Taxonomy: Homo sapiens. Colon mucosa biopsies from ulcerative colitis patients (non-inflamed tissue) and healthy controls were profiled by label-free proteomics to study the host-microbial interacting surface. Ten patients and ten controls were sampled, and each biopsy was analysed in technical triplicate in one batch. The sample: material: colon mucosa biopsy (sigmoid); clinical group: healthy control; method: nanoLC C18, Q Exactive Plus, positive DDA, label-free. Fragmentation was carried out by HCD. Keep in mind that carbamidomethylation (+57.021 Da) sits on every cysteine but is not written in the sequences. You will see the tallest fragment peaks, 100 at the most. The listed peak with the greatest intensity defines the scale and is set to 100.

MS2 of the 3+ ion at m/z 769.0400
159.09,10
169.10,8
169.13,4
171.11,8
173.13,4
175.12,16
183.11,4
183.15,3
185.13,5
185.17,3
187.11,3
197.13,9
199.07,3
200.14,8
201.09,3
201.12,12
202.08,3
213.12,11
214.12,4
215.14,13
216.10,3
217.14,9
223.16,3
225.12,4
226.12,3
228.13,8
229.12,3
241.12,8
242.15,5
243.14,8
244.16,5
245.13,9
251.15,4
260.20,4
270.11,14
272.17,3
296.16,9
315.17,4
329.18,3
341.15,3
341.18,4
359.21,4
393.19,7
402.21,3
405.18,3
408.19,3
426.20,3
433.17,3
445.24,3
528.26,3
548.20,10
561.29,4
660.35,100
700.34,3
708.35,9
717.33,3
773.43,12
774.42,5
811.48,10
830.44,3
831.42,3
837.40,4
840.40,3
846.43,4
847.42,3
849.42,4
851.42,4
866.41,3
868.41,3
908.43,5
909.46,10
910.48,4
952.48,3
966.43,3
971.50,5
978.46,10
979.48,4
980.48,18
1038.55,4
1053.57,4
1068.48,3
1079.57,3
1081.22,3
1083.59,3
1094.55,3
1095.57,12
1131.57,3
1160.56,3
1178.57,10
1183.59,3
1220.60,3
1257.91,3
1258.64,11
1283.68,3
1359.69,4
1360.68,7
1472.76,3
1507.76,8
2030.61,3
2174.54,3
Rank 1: APGDYDVNITYGGAHIPGSPFR isolated at M+1 [85%]
Molecular formula: C104H150N28O32 | Matched intensity: 35% | Bonds covered: 12 of 21 | Protein: Filamin-B (FLNB, O75369) | Protein positions: 1391-1412 | Protein's organism: Homo sapiens | Observed mass: 2304.098 Da (M+1 peak) | Order not shown by the fragments: A1-P2, Y5-N8, G13-A14, P17-F21
Fragment annotation: b2+ (169.10), y1+ (175.12), b3+ (226.12), y4-NH3++ (245.13), internal-PGD (270.11), internal-NIT (329.18), b4+ (341.15), y3-NH3+ (402.21), internal-PGDYD (548.20), y6+ (660.35), y7+ (773.43), y8+ (910.48), y10+ (1038.55), y11+ (1095.57), y12+ (1258.64), y13+ (1359.69), y14+ (1472.76)